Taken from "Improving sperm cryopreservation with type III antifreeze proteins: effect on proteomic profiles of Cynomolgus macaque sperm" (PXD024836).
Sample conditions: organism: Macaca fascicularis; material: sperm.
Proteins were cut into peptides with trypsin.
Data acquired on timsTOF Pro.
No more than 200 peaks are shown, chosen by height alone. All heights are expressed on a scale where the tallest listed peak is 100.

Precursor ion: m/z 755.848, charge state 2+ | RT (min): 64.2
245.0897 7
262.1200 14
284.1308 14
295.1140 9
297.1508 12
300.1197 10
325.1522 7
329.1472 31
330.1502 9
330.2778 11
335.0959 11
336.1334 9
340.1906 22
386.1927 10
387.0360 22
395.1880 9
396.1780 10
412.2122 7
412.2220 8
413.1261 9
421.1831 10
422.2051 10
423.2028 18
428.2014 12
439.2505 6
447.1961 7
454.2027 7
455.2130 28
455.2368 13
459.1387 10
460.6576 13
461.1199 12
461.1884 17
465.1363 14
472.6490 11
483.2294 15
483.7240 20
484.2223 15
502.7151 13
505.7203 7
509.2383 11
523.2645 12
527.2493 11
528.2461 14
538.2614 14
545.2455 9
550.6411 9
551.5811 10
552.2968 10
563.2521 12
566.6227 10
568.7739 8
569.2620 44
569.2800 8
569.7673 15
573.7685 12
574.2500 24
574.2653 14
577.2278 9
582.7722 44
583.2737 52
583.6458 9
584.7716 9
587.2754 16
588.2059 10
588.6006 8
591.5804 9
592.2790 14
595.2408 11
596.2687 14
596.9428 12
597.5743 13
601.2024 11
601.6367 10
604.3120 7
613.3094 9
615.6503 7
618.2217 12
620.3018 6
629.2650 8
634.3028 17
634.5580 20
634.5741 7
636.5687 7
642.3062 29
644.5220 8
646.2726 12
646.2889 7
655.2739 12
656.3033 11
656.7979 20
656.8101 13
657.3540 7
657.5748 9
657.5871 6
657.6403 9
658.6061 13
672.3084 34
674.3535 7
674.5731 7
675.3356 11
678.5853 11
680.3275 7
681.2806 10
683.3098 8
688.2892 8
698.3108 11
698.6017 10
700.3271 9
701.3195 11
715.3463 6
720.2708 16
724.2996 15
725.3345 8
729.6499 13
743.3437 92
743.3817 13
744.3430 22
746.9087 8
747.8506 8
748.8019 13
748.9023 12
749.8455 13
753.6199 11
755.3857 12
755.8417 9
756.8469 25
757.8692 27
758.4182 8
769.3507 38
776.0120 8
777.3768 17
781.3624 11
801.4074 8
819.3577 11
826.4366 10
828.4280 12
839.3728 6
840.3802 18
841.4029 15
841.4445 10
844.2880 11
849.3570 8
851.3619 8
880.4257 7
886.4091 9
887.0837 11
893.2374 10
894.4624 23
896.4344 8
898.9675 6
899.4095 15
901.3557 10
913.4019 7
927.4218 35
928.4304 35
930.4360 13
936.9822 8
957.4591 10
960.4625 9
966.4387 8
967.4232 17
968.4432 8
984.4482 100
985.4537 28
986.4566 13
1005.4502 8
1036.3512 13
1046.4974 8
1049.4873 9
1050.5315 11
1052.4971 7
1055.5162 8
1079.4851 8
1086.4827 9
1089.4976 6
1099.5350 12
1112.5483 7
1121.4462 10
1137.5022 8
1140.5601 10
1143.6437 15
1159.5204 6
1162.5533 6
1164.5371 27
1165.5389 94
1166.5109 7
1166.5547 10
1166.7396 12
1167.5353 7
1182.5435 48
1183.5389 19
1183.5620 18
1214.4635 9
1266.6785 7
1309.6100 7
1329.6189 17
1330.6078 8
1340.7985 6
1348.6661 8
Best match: WPYPQAPSGPTFY
Probability correct: 0.99
Formula: C75H95N15O19
Intensity explained: 27%
Bonds covered: 7 of 12
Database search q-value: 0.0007
Observed mass: 1509.681 Da
Residues the ladder does not order: W1-Y3, P4-Q5, P7-S8, P10-T11
What each peak is: 329.15 y2 +FY, 527.25 y4 +PT, 839.37 y8, 447.20 b3 +WPY, 672.31 b5 +PQ, 743.34 b6 +A, 927.42 b8 +PS, 984.45 b9 +G, 1182.54 b11 +PT, 1329.62 b12 +F, 509.24 y4-H2O, 1046.50 y10-H2O, 655.27 b5-NH3, 725.33 b6-H2O, 966.44 b9-H2O, 967.42 b9-NH3, 1164.54 b11-H2O, 1165.54 b11-NH3, 715.35 a6, 755.84 parent²⁺, 297.15 internal-PQA, 538.26 internal-PQAPSG, 587.28 internal-PSGPTF, 330.15 y2 13C, 744.34 b6 13C, 928.43 b8 13C, 985.45 b9 13C, 986.46 b9 13C2, 1183.54 b11 13C